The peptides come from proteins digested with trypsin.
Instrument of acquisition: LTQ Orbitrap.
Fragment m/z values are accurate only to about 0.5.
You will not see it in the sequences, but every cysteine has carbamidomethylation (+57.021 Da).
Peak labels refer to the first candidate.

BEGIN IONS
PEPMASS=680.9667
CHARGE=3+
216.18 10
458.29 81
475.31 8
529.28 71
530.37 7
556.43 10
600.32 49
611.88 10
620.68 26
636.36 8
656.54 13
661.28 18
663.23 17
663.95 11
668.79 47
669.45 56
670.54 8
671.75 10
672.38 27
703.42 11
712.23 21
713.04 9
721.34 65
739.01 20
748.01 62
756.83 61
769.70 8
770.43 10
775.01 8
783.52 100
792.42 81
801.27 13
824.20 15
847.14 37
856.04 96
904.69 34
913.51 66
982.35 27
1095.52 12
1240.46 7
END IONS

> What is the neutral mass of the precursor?
2039.878 Da, the result of (m/z minus 1.00728) times 3.

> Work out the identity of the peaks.
y4+ 458.29
y5+ 529.28
y6+ 600.32
y8+ 801.27
y12++ 636.36
y16++ 856.04
y17++ 913.51
b2+ 216.18
b7+ 770.43
b9+ 982.35
b10++ 556.43
b11+ 1240.46
b11++ 620.68
b13++ 721.34
b14++ 756.83
b15++ 792.42
b11-H2O++ 611.88
b12-H2O++ 668.79
b13-H2O++ 712.23
b14-H2O++ 748.01

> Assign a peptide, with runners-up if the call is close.
NTDPARDPDEENSAAPADR (very high, 99%)

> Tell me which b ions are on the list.
b2, b7, b9, b10, b11, b13, b14 and b15.

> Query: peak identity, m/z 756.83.
The identity of the m/z 756.83 peak is b14++: the first 14 residues (NTDPARDPDEENSA), charge 2+.